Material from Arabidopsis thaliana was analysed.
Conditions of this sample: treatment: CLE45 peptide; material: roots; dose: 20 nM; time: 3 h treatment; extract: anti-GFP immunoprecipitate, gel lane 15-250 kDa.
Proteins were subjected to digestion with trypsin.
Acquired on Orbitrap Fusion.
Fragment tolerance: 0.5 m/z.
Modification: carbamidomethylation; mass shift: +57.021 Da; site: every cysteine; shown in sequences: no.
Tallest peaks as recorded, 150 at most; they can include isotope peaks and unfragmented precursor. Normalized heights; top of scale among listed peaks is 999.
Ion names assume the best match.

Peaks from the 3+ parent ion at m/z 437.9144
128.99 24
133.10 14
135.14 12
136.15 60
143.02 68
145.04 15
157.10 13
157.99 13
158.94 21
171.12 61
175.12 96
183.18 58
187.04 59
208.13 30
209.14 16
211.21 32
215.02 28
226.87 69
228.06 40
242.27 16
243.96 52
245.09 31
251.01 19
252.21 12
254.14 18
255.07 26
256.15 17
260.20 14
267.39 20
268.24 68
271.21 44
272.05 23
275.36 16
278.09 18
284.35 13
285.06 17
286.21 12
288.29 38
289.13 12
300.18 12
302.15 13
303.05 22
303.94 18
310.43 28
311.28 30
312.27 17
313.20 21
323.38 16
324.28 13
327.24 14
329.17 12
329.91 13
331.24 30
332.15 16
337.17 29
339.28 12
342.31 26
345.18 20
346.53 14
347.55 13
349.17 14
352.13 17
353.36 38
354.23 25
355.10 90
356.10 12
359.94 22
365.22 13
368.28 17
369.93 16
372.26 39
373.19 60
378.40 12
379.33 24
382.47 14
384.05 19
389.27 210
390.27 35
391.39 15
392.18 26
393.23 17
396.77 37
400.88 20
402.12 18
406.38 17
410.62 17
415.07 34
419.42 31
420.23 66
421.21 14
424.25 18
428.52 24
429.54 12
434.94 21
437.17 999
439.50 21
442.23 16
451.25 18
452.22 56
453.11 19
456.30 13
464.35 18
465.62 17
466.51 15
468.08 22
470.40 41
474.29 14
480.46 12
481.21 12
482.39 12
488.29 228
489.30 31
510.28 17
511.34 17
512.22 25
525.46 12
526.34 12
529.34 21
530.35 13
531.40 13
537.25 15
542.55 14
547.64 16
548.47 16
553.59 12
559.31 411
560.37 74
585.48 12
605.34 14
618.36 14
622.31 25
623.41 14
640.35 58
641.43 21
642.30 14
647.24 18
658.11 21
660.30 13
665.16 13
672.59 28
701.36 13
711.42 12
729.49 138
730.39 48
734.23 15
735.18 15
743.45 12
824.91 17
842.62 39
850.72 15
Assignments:
- 559.31: y5
- 488.29: y4
- 389.27: y3
- 729.49: y7
- 175.12: y1
- 355.10: b3-H2O
- 373.19: b3
- 640.35: b6
- 452.22: b4-H2O
- 730.39: y7 M+1
- 271.21: y2-NH3
- 372.26: y3-NH3
- 842.62: y8
- 288.29: y2
- 390.27: y3 M+1
- 489.30: y4 M+1
- 641.43: b6 M+1
- 453.11: b4-H2O M+1
- 356.10: b3-H2O M+1
Best match: EDQPLGIAVTLR
Assignment confidence: high
Other candidates: -
Chemical formula: C57H98N16O19; Monoisotopic mass: 1310.7194 Da; Mass error: +1.5 ppm; Backbone bonds with an ion: 9 of 11; Protein: Large ribosomal subunit protein uL5c (RPL5, O04603); Protein positions: 136-147; Precursor neutral mass: 1310.721 Da